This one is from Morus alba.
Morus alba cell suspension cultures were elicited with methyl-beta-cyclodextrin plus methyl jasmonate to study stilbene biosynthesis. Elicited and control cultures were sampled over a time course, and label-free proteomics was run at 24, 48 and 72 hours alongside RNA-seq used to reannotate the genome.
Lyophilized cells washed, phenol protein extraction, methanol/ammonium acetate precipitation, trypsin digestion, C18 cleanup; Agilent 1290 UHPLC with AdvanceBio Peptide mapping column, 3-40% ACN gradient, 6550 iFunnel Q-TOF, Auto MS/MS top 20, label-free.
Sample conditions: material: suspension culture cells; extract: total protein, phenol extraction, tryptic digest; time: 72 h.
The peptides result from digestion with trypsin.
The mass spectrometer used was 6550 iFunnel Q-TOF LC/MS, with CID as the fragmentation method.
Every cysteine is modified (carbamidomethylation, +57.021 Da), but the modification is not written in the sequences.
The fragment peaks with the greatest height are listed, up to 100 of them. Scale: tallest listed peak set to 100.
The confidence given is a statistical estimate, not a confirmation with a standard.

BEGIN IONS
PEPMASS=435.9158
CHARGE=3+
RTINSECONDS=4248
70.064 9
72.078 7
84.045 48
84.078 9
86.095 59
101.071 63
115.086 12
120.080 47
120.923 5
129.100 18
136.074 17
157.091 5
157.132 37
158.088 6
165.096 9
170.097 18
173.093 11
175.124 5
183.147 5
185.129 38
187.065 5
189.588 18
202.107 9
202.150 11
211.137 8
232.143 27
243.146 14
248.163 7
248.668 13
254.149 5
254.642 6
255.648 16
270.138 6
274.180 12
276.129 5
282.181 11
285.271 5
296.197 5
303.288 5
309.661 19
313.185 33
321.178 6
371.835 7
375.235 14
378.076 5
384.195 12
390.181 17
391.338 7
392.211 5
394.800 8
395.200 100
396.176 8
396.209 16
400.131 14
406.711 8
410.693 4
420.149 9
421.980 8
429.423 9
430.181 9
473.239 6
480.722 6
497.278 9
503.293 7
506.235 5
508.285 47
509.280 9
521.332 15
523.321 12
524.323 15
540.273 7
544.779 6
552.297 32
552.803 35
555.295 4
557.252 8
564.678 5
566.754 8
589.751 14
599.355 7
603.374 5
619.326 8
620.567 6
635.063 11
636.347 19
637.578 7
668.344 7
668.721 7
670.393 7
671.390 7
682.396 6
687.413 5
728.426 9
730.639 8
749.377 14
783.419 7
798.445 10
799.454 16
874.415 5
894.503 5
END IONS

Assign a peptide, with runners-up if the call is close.
ALQPIFQIYGR [confident, 99%]

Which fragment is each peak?
395.20 = y3 | 101.07 = imm Q | 86.10 = imm L/I | 84.05 = imm Q-NH3 | 508.29 = y4 | 120.08 = imm F | 185.13 = b2 | 157.13 = a2 | 552.80 = y9-NH3 2+ | 313.19 = b3 | 232.14 = y2 | 636.35 = y5 | 136.07 = imm Y | 523.32 = b5 | 798.45 = b7 | 70.06 = imm P | 497.28 = y8 2+ | 619.33 = y5-NH3 | 670.39 = b6 | 599.36 = int(PIFQI) | 783.42 = y6 | 392.21 = y6 2+ | 894.50 = b8-NH3